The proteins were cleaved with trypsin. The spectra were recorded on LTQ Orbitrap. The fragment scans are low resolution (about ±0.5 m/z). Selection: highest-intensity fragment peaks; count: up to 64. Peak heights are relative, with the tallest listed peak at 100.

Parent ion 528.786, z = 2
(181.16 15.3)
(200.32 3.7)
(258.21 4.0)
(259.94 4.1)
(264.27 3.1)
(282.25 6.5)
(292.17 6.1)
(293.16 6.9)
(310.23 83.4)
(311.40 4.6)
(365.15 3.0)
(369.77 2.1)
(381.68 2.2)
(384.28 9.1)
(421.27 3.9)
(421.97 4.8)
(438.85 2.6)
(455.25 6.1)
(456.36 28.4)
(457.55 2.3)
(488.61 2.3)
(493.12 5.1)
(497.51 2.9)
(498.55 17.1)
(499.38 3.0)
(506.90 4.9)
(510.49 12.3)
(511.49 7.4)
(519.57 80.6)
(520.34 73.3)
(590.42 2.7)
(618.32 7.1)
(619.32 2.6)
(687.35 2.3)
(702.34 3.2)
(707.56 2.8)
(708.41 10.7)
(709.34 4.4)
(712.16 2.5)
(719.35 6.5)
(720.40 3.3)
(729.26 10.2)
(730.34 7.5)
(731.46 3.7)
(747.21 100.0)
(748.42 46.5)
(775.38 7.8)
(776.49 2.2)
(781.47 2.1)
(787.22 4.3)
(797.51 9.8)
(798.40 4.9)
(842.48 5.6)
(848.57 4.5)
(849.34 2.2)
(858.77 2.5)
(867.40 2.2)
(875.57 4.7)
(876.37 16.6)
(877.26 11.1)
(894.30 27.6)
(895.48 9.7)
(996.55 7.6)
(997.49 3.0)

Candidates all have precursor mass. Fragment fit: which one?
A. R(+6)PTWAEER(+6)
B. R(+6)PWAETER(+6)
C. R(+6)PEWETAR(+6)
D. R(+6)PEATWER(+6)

A.

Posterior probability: 99%
Ion assignments: 181.16: y1; 310.23: y2; 510.49: y4; 797.51: y6; 894.30: y7; 618.32: b5; 747.21: b6; 876.37: b7; 292.17: y2-H2O; 293.16: y2-NH3; 421.27: y3-H2O; 729.26: b6-H2O; 519.57: parent-H2O²⁺; 619.32: b5+i; 798.40: y6+i; 877.26: b7+i; 895.48: y7+i